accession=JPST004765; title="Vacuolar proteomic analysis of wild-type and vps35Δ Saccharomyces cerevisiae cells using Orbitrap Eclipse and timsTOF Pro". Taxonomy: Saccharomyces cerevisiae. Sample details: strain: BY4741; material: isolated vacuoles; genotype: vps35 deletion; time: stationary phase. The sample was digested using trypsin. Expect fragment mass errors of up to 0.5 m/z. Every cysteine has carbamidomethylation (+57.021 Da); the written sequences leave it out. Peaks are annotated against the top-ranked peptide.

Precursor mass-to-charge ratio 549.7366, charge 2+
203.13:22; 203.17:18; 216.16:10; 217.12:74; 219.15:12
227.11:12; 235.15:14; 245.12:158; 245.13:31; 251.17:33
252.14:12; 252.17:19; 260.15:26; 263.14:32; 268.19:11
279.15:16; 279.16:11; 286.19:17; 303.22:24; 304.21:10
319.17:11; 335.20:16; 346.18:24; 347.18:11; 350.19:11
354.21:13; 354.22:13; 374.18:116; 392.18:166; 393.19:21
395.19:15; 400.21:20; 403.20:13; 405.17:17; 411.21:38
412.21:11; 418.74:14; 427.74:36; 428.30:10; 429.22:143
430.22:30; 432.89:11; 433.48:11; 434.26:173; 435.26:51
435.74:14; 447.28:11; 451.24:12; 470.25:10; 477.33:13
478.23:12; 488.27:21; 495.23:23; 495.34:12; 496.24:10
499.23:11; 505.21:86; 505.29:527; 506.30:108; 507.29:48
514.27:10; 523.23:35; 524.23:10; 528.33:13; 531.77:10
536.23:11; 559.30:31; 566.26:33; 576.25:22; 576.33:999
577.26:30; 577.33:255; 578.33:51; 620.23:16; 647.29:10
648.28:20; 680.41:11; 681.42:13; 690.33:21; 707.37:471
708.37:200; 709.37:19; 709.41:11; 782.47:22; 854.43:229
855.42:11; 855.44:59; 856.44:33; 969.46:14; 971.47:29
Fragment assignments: 217.12 a2, 245.12 b2, 303.22 y2, 374.18 b3-18, 392.18 b3, 393.19 b3 iso1, 427.74 y7^2, 434.26 y3, 435.26 y3 iso1, 488.27 y4-17, 495.23 a4, 505.29 y4, 506.30 y4 iso1, 523.23 b4, 524.23 b4 iso1, 559.30 y5-17, 566.26 a5, 576.33 y5, 690.33 y6-17, 707.37 y6, 708.37 y6 iso1, 854.43 y7, 855.42 y7 iso1
Peptide call: EDFMAAMQR
Reliability: confident, 99%
Could also be: none found
Modified residues: none | Formula: C45H71N13O15S2 | Precursor mass error: -4.3 ppm | Matched intensity: 68% | Bonds covered: 6 of 8 | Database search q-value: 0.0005 | Observed mass: 1097.459 Da